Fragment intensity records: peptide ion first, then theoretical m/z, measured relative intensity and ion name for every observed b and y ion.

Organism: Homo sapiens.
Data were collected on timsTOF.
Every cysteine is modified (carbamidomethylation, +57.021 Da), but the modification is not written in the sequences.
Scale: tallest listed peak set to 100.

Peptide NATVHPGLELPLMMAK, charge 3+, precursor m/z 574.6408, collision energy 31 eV
345.688	89 = y6 2+
349.190	79 = y3
402.230	100 = y7 2+
480.231	56 = y4
593.315	44 = y5
600.330	82 = y11 2+
690.368	48 = y6
768.917	42 = y14 2+
803.452	52 = y7
1045.578	34 = y9
1102.600	64 = y10
1199.653	22 = y11

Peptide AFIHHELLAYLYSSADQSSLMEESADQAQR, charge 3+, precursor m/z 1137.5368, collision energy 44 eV
374.215	70 = y3
502.273	31 = y4
598.317	42 = b10 2+
654.859	54 = b11 2+
688.337	40 = y6
735.357	100 = b6
736.390	55 = b12 2+
775.369	70 = y7
779.906	38 = b13 2+
790.354	80 = y14 2+
848.441	23 = b7
904.412	51 = y8
916.454	98 = b16 2+
961.525	37 = b8
980.484	19 = b17 2+
1024.000	56 = b18 2+
1032.562	7 = b9
1033.454	46 = y9
1051.950	55 = y19 2+
1164.495	30 = y10
1189.578	78 = b21 2+
1277.579	46 = y11

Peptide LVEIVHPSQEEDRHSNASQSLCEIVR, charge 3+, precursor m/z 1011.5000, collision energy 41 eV
455.286	50 = b4
554.355	59 = b5
691.414	27 = b6
828.915	100 = y14 2+
1014.990	50 = b18 2+
1171.543	80 = y20 2+

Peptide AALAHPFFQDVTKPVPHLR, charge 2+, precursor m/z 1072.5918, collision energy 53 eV
327.203	51 = b4
464.262	91 = b5
522.315	100 = y4
718.436	26 = y6
855.451	81 = b8
1046.647	12 = y9
1098.537	48 = b10
1426.748	83 = b13

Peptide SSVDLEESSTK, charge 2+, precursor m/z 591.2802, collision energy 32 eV
274.140	37 = b3
335.193	29 = y3
389.167	56 = b4
422.225	27 = y4
502.251	69 = b5
551.267	100 = y5
680.310	94 = y6
760.336	37 = b7
793.394	35 = y7
908.421	77 = y8
1007.489	83 = y9

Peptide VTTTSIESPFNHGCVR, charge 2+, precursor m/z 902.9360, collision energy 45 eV
434.218	54 = y3
490.251	65 = b5
491.239	48 = y4
628.298	72 = y5
732.377	33 = b7
742.341	100 = y6
889.410	55 = y7
986.463	93 = y8
1073.495	52 = y9
1202.537	84 = y10
1314.632	25 = b12
1371.654	22 = b13